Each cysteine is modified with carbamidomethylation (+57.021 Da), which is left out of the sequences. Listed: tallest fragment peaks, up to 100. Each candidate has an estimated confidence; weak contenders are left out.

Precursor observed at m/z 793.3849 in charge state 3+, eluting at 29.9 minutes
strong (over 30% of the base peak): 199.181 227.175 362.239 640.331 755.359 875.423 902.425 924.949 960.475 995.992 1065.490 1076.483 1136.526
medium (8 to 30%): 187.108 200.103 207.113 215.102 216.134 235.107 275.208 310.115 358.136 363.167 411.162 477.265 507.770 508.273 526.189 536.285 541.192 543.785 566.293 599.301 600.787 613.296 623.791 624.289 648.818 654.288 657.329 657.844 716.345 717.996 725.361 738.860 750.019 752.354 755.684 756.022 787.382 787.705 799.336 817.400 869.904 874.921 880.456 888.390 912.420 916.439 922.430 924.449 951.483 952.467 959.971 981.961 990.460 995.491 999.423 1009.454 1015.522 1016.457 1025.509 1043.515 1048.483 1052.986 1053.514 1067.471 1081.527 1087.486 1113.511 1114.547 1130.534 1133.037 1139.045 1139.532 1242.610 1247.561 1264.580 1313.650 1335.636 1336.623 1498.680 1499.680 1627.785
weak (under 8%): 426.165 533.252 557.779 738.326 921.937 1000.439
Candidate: IIGDHTDKYAQAYFDYDSKK, secure, 99%
Formula: C108H156N26O35
Precursor error: +4.3 ppm
Intensity explained: 62%
Bond coverage: 16 of 19
Stretches of unproven order: G3-D4, T6-D7
Ion assignments: 199.181 (a2) | 200.103 (AQ internal) | 207.113 (YA-CO internal) | 216.134 (SK internal) | 227.175 (b2) | 235.107 (YA internal) | 275.208 (y2) | 310.115 (GDH internal) | 362.239 (y3) | 363.167 (YAQ internal) | 411.162 (GDHT internal) | 426.165 (YFD internal) | 477.265 (y4) | 533.252 (y8^2) | 536.285 (b5) | 541.192 (FDYD internal) | 557.779 (b10^2) | 613.296 (b11-NH3^2) | 623.791 (y10-H2O^2) | 624.289 (y10-NH3^2) | 640.331 (y5) | 648.818 (b12-NH3^2) | 657.329 (b12^2) | 717.996 (y18^3) | 738.326 (y6-NH3) | 738.860 (b13^2) | 752.354 (b7) | 755.359 (y6) | 755.684 (y19^3) | 756.022 (y19^3+i) | 787.382 (parent-H2O^3) | 787.705 (parent-NH3^3) | 869.904 (b15^2) | 880.456 (b8) | 902.425 (y7) | 921.937 (y15^2) | 990.460 (y16^2) | 1000.439 (b17-NH3^2) | 1015.522 (a9) | 1025.509 (b9-H2O) | 1043.515 (b9) | 1065.490 (y8) | 1067.471 (y18-H2O^2) | 1076.483 (y18^2) | 1114.547 (b10) | 1133.037 (y19^2) | 1136.526 (y9) | 1242.610 (b11) | 1247.561 (y10-NH3) | 1264.580 (y10) | 1313.650 (b12) | 1335.636 (y11) | 1498.680 (y12) | 1499.680 (y12+i)

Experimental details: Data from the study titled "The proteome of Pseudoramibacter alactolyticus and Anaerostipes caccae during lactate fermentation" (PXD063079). Species in the dataset: Anaerostipes caccae and Pseudoramibacter alactolyticus. Sample details: material: cells; time: mid-exponential phase. Proteolysis: trypsin. These are HCD spectra acquired on Q Exactive.